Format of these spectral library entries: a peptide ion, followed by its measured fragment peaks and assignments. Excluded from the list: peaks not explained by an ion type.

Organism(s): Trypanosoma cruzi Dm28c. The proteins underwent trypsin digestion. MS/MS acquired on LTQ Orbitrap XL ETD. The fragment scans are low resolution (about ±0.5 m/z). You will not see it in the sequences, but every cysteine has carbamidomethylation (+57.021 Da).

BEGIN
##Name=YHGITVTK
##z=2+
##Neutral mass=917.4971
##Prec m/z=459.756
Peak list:
754.35(28) [b7-H2O+]
671.39(39) [b6+]
653.32(26) [b6-H2O+]
619.34(267) [y6+ 13C]
618.32(1000) [y6+]
561.31(52) [y5+]
431.18(97) [y4-NH3+]
378.28(449) [y7++]
358.20(55) [b3+]
347.24(43) [y3+]
301.09(544) [b2+]
273.12(64) [a2+]
248.13(87) [y2+]
147.07(41) [y1+]
END
Confidence in the match: high

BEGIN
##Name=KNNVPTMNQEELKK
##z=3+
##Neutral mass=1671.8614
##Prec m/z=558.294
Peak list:
1217.62(108) [y10+]
888.40(108) [y7+]
785.40(142) [b7+]
774.48(118) [y6+]
773.02(951) [y13++]
756.53(79) [y6-H2O+]
715.82(81) [y12++]
654.40(226) [b6+]
647.39(90) [y5+ 13C]
646.35(250) [y5+]
636.34(146) [b6-H2O+]
628.38(69) [y5-H2O+]
609.42(1000) [y10++]
517.46(183) [y4+]
514.35(222) [b9++]
510.34(155) [y8++]
500.34(130) [y4-NH3+]
499.30(117) [y4-H2O+]
457.20(98) [b4+ 13C]
456.12(380) [b4+]
439.25(210) [b4-NH3+]
388.30(253) [y3+]
370.34(62) [y3-H2O+]
275.18(63) [y2+]
243.08(64) [b2+]
END
Confidence in the match: high

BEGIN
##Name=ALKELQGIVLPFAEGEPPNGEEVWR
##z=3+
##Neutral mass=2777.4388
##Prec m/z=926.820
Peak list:
1696.85(137) [b16+ 13C]
1695.92(156) [b16+]
1270.61(79) [y11+ 13C]
1269.58(111) [y11+]
1084.47(577) [y9+ 13C]
1083.49(1000) [y9+]
1065.59(368) [b10+]
987.54(59) [y8+ 13C]
986.47(114) [y8+]
953.61(110) [b9+ 13C]
952.57(170) [b9+]
857.57(427) [y15++]
854.50(50) [b8+ 13C]
853.53(114) [b8+]
775.34(82) [y6+]
683.41(82) [b6+]
542.40(863) [y9++]
END
Confidence in the match: high

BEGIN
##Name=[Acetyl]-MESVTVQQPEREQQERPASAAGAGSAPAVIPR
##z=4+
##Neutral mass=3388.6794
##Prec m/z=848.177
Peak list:
1369.86(278) [b26++]
1325.41(112) [b25-H2O++ or b25-NH3++]
1262.29(85) [b23++]
1226.84(230) [b22++]
1198.25(173) [b21++]
1162.80(146) [b20++]
1083.65(107) [b18++]
1002.84(168) [b29+++]
999.69(249) [b16++]
977.50(30) [y11-H2O+]
945.50(23) [b8+]
913.79(155) [b26+++]
889.80(137) [b25+++]
868.52(36) [y9+ 13C]
867.43(101) [y9+]
861.09(318) [b24+++]
818.34(375) [b22+++]
811.55(36) [y8+ 13C]
810.41(101) [y8+]
724.50(34) [y7+ 13C]
723.38(67) [y7+]
671.24(65) [b6-H2O+]
653.41(325) [y6+ 13C]
652.42(1000) [y6+]
590.20(31) [b5+]
555.41(32) [y5+]
489.27(26) [b4+]
484.29(26) [y4+]
385.34(23) [y3+]
272.17(22) [y2+]
END
Confidence in the match: high

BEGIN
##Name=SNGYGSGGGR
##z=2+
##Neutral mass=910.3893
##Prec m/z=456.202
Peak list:
711.35(85) [y8+ 13C]
710.33(336) [y8+]
654.30(70) [y7+ 13C]
653.35(330) [y7+]
549.20(52) [b6-NH3+]
548.32(48) [b6-H2O+]
491.29(178) [y6+ 13C]
490.28(1000) [y6+]
472.24(106) [y6-H2O+]
433.13(292) [y5+]
422.19(152) [b4+]
406.38(47) [b4-NH3+ 13C]
405.20(143) [b4-NH3+]
394.18(150) [a4+]
346.25(247) [y4+]
289.22(49) [y3+]
259.07(50) [b3+]
241.09(145) [b3-H2O+]
202.04(94) [b2+]
END
Confidence in the match: high

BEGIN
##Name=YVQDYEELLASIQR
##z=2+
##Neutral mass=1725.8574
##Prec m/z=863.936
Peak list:
1465.62(25) [y12+ 13C]
1464.67(66) [y12+]
1406.69(67) [b12-H2O+]
1337.61(83) [y11+ 13C]
1336.59(164) [y11+]
1312.59(38) [b11+ 13C]
1311.58(85) [b11+]
1293.66(28) [b11-H2O+]
1225.57(269) [b10+ 13C]
1224.54(433) [b10+]
1222.73(71) [y10+ 13C]
1221.60(136) [y10+]
1154.59(137) [b9+ 13C]
1153.52(364) [b9+]
1135.45(47) [b9-H2O+]
1059.60(170) [y9+ 13C]
1058.52(440) [y9+]
1040.38(279) [b8+]
930.52(135) [y8+ 13C]
929.53(319) [y8+]
928.41(29) [b7+ 13C]
927.35(76) [b7+]
912.47(75) [y8-NH3+]
910.40(35) [b7-NH3+]
801.47(70) [y7+ 13C]
800.49(278) [y7+]
799.32(29) [b6+ 13C]
798.36(86) [b6+]
780.29(25) [b6-H2O+]
724.02(195) [y12-H2O++]
688.39(156) [y6+ 13C]
687.39(574) [y6+]
669.35(98) [b5+ or y6-H2O+]
575.31(183) [y5+ 13C]
574.33(1000) [y5+]
506.26(40) [b4+]
504.13(152) [y4+ 13C]
503.29(923) [y4+]
417.35(30) [y3+ 13C]
416.30(120) [y3+]
391.25(29) [b3+]
303.17(64) [y2+]
286.23(22) [y2-NH3+]
END
Confidence in the match: high